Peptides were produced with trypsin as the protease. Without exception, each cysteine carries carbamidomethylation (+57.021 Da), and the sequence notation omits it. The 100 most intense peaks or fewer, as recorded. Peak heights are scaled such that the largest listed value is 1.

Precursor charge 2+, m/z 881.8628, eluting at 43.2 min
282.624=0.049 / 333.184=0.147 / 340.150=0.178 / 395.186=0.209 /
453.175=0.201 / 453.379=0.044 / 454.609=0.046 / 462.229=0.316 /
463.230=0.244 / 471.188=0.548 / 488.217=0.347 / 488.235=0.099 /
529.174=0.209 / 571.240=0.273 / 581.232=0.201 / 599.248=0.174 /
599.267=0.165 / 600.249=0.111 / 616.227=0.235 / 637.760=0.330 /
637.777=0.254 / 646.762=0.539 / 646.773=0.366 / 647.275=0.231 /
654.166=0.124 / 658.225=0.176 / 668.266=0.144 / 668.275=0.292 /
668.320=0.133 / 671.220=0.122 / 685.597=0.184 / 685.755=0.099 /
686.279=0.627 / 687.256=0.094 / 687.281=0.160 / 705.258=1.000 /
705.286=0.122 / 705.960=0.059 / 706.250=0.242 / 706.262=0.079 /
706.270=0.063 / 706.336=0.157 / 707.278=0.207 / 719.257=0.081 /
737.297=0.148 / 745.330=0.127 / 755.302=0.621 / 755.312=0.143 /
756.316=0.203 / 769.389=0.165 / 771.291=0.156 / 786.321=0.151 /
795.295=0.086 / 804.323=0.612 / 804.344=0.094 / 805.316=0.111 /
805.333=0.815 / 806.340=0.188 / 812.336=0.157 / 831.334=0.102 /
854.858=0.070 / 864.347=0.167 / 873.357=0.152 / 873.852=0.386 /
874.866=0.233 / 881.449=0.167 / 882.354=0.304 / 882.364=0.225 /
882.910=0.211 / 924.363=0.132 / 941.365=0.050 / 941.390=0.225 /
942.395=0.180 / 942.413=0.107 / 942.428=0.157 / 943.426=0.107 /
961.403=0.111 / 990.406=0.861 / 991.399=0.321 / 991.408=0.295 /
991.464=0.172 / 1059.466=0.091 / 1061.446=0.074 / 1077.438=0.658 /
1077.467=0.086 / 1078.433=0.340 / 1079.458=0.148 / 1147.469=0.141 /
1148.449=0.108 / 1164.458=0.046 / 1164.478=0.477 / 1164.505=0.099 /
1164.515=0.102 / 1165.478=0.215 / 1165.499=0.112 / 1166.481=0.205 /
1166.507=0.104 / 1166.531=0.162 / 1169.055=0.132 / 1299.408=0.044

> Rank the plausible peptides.
[Gln->pyro-Glu]-QLDMQSSWVY[Phospho]ETGR 99%

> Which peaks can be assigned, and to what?
705.258 is y5 | 990.406 is y7 | 1077.438 is y8 | 686.279 is b6 | 755.302 is b7-H2O | 804.323 is y6 | 471.188 is b4 | 1164.478 is y9 | 646.773 is y10++ | 488.217 is int(LDMQ) | 1078.433 is y8 isotope | 637.760 is y10-H2O++ | 462.229 is y4 | 991.408 is y7 isotope | 668.275 is b6-H2O | 647.275 is y10++ isotope | 1165.478 is y9 isotope | 1166.481 is y9 2nd isotope | 453.175 is b4-H2O | 581.232 is b5-H2O | 340.150 is b3 | 658.225 is int(WVY[Phospho]E) | 599.248 is b5 | 687.281 is b6 isotope | 786.321 is y6-H2O | 333.184 is y3 | 600.249 is b5 isotope